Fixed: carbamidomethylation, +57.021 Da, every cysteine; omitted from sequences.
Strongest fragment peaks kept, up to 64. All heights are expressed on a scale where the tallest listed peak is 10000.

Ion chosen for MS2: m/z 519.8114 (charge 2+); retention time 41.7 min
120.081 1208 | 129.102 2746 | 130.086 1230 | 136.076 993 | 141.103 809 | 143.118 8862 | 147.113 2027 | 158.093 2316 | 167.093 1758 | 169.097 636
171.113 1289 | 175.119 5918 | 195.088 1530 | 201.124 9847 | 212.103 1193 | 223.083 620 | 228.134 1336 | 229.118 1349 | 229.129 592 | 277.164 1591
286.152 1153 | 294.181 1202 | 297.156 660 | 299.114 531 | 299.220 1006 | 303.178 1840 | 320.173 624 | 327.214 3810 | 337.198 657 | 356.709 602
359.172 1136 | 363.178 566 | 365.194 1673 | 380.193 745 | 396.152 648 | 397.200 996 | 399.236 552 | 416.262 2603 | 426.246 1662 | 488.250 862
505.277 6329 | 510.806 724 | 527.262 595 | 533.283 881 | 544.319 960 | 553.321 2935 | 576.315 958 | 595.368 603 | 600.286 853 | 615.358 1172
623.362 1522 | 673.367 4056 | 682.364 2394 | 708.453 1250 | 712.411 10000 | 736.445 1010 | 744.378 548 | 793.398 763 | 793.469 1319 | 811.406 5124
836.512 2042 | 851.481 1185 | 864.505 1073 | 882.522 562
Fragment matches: 141.103 -> int(PA-CO) | 143.118 -> a2 | 158.093 -> y1-NH3 | 169.097 -> int(PA) | 171.113 -> b2 | 175.119 -> y1 | 229.129 -> y2-NH3 | 286.152 -> y3-NH3 | 297.156 -> int(PAGA) | 299.220 -> a3 | 303.178 -> y3 | 327.214 -> b3 | 356.709 -> y8++ | 399.236 -> y4-NH3 | 416.262 -> y4 | 426.246 -> y9-NH3++ | 510.806 -> precursor-H2O++ | 544.319 -> y6 | 595.368 -> a7 | 615.358 -> y7 | 623.362 -> b7 | 708.453 -> a8 | 712.411 -> y8 | 736.445 -> b8 | 793.469 -> b9 | 836.512 -> a10 | 851.481 -> y9-NH3 | 864.505 -> b10
Top candidate: GIRPAGALGAR (90%)
PTMs: none | Precursor mass error: -1.1 ppm | Share of listed intensity explained: 48% | Bond coverage: 8 of 10 | Residues the ladder does not order: G1-I2, G6-A7

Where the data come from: The material is from Homo sapiens. The sample: clinical group: histologically normal; time: fetal; material: brain; extract: basic reversed-phase peptide fractionation; method: basic reversed-phase fractionation, LTQ Orbitrap Elite; fraction: 04. Fragment ions were generated by HCD.